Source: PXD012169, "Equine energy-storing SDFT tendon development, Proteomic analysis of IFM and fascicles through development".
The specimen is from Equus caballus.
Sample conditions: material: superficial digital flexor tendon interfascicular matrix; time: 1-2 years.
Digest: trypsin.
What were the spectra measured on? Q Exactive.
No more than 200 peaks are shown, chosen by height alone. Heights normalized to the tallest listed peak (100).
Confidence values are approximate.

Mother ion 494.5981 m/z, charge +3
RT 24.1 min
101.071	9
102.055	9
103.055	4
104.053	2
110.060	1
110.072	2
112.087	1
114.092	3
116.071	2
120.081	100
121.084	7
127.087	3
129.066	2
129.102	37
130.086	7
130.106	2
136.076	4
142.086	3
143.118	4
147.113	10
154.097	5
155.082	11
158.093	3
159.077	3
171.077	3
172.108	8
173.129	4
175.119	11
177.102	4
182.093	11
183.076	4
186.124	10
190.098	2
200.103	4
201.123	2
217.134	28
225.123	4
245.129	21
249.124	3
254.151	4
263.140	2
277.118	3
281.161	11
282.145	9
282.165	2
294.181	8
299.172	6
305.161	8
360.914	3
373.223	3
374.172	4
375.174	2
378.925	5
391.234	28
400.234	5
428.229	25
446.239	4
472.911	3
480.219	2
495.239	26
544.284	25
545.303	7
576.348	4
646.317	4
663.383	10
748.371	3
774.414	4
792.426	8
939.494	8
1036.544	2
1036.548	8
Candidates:
1. QAVFPFESGKPFK, 99%
Modifications: none | Calculated mass: 1480.7715 Da | Error: +0.7 ppm | Bonds covered: 10 of 12 | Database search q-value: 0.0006 | Neutral mass: 1480.772 Da
Interpreted peaks:
ion	m/z
a1	101.071
E immonium	102.055
F immonium	120.081
F immonium 13C	121.084
y1-H2O	129.102
y1-NH3	130.086
y1-H2O 13C	130.106
y1	147.113
a2	172.108
b2-H2O	182.093
b2-NH3	183.076
GK internal	186.124
b2	200.103
FP-CO internal	217.134
FP internal	245.129
FE-CO internal	249.124
FE internal	277.118
b3-H2O	281.161
b3-NH3	282.145
b3-H2O 13C	282.165
y2	294.181
b3	299.172
y3-H2O	373.223
PFE internal	374.172
y3	391.234
b4-H2O	428.229
b4	446.239
y5	576.348
PFESGK internal	646.317
y6	663.383
y7-H2O	774.414
y7	792.426
y8	939.494
y9	1036.548